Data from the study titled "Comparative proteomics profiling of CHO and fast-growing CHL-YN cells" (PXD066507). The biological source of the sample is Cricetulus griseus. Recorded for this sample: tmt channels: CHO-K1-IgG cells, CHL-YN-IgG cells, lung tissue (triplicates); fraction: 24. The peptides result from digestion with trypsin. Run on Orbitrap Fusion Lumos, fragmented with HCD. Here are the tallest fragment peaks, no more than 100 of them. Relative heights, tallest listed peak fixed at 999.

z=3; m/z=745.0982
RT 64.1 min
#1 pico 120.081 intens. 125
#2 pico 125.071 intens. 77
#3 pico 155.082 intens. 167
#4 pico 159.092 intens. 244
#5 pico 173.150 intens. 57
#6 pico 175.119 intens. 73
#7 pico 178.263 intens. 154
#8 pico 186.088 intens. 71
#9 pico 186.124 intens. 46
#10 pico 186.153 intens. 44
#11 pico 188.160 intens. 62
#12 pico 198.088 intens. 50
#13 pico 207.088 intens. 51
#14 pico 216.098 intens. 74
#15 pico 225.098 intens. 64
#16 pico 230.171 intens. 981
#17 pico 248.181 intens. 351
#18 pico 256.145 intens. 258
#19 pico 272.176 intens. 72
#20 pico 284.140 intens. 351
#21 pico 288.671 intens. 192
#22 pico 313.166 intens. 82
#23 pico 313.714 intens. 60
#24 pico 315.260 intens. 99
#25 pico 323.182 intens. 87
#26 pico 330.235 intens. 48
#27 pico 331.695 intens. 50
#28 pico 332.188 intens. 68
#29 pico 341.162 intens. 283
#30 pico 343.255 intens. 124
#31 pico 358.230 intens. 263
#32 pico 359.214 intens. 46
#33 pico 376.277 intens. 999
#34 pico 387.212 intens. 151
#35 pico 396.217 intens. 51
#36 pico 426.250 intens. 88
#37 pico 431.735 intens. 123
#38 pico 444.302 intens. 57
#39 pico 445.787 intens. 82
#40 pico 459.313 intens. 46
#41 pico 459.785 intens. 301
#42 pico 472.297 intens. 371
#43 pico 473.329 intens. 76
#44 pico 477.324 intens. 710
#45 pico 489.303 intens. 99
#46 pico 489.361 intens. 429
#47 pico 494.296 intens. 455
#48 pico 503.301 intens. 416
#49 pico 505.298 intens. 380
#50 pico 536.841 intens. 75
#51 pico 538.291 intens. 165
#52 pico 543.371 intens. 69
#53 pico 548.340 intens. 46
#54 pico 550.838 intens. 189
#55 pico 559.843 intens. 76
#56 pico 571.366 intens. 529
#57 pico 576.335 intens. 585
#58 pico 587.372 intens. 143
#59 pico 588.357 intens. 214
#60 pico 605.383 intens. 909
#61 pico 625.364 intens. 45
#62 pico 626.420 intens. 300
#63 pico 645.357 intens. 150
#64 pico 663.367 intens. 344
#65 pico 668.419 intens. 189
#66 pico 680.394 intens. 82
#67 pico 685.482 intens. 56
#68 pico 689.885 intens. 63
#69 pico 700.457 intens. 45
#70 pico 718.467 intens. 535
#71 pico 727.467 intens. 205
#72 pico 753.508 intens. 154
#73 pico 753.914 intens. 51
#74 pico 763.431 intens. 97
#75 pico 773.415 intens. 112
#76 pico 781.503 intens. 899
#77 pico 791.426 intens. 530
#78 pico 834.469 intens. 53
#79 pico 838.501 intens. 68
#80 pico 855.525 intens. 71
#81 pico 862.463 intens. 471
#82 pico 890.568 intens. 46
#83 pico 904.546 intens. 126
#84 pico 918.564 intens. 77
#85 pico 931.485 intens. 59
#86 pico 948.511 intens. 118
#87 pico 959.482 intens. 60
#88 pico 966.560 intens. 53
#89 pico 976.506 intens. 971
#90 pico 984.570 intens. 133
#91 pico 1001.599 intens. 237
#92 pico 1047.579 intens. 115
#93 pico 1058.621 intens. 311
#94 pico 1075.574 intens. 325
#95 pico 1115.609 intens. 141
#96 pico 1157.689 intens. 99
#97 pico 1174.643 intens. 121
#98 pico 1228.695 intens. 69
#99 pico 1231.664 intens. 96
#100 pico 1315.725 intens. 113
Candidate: [TMT6plex]-IEVPLHSLMEQTHLK[TMT6plex], almost certain
PTMs: a TMT 6/10/11-plex tag on the N-terminus and a TMT 6/10/11-plex tag on K15
Chemical formula: C95[13C]8H171N23[15N]2O27S
Calculated mass: 2232.2706 Da
Error: +1.0 ppm
Bond coverage: 14 of 14
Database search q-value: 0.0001
Observed mass: 2232.273 Da
Residues the ladder does not order: none
Peaks accounted for: {"376.28": "y1", "230.17": "cleaved tag", "781.50": "b5", "571.37": "b3", "494.30": "b7-H2O²⁺", "489.36": "y2", "503.30": "b7²⁺", "472.30": "b2", "459.79": "b6²⁺", "626.42": "y3", "727.47": "y4", "550.84": "b8-H2O²⁺", "668.42": "b4", "753.51": "a5", "1115.61": "y7", "984.57": "y6", "343.26": "b1", "1315.73": "y9", "315.26": "a1", "918.56": "b6", "559.84": "b8²⁺", "855.53": "y5", "543.37": "a3", "1228.70": "y8", "838.50": "y5-NH3", "689.89": "b10²⁺", "313.71": "y3²⁺", "444.30": "a2", "966.56": "y6-H2O", "753.91": "b11²⁺", "890.57": "a6", "625.36": "b9²⁺"}
Probably co-isolated: [TMT6plex]-QFASQANVVGPWIQTK[TMT6plex], charge 3, m/z 744.76; its peaks: y2 477.32, b2 505.30, b3 576.34, y3 605.38, b4 663.37, y4 718.47, b5 791.43, b6 862.46, y5 904.55, b7 976.51, y6 1001.60, y7 1058.62, b8 1075.57, y8 1157.69, b9 1174.64, b10 1231.66